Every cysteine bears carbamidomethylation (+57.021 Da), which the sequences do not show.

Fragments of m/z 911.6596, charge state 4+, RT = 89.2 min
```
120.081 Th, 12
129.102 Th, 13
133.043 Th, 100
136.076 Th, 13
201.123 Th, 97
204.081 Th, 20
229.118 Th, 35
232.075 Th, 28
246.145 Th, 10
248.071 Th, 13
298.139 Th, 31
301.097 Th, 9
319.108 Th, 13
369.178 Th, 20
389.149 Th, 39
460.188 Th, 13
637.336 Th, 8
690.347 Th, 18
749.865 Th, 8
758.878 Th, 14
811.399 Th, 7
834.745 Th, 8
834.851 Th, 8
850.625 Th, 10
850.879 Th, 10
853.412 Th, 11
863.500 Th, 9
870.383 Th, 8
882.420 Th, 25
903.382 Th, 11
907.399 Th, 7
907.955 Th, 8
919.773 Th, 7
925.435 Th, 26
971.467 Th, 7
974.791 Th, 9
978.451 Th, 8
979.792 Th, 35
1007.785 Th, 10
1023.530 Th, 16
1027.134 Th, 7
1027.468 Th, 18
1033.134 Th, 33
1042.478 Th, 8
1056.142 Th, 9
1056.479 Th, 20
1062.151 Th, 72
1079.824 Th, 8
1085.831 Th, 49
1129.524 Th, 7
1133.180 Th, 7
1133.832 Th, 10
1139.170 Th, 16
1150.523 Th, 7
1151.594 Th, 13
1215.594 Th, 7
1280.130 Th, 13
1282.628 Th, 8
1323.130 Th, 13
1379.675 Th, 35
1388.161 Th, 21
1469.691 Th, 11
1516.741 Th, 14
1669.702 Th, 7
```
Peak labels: y5 637.336, y7 +IL 863.500, y8 +C 1023.530, y9 +Q 1151.594, y10 +M 1282.628, y11 +P 1379.675, y11^2 690.347, y12 +H 1516.741, y12^2 758.878, y20^2 1215.594, y22^3 +GA 853.412, y23^2 +S 1323.130, y23^3 882.420, y24^3 +E 925.435, y25^3 +Y 979.792, y26^3 +C 1033.134, y27^3 +S 1062.151, y28^3 +A 1085.831, y29^3 +C 1139.170, b2 +DL 229.118, b3 +C 389.149, b4 +A 460.188, y12-18^2 749.865, a2 201.123, prec-17^4 907.399, internal CA-28 204.081, internal CA 232.075, internal SC 248.071, internal CAS-18 301.097, internal CAS 319.108, immonium F 120.081, immonium C(cam) 133.043, immonium Y 136.076
Candidate sequences:
  DLCASCYESGATTTRHTTDHPMQCILTRVDF: very high, 99%
Modified residues: only the fixed ones | Elemental formula: C150H235N45O53S4 | Theoretical neutral mass: 3642.5960 Da | Bond coverage: 16 of 30 | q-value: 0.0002 | Observed mass: 3642.609 Da

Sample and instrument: Digestion enzyme: Asp-N. How were the spectra acquired? On Orbitrap Exploris 480, using HCD.